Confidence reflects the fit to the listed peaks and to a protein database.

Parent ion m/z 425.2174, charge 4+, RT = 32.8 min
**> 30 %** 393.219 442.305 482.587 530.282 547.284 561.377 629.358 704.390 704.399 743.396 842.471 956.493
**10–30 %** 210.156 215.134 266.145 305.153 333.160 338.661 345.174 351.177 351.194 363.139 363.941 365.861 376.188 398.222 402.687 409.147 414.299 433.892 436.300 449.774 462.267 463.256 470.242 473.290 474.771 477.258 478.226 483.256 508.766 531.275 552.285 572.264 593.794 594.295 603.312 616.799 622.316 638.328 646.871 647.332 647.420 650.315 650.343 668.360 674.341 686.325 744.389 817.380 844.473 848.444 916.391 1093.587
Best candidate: AYELQHNVNVHFAR
Match confidence: 0.99
Next best: nothing close
Mods: none
Molecular formula: C76H112N24O21
Calculated mass: 1696.8434 Da
Intensity explained: 28%
From protein: GDP-L-fucose synthase (NEF87_003990, A0ABY6HWA6)
Taxon: Candidatus Lokiarchaeum
Precursor neutral mass: 1696.840 Da
Order not shown by the fragments: A1-Q5, F12-R14
Marked peaks: 351.177 = HNV internal | 393.219 = y3 | 470.242 = y8-NH3^2 | 478.226 = b8^2 | 530.282 = y4 | 547.284 = y9^2 | 629.358 = y5 | 743.396 = y6 | 842.471 = y7 | 956.493 = y8

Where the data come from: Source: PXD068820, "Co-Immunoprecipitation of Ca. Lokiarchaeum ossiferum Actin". In terms of species, the sample is from Candidatus Lokiarchaeum ossiferum. Recorded for this sample: material: formaldehyde-crosslinked cell lysate; treatment: IgG beads (control); extract: immunoprecipitation, on-bead digest. The proteins underwent trypsin digestion. The peptides were measured on timsTOF HT.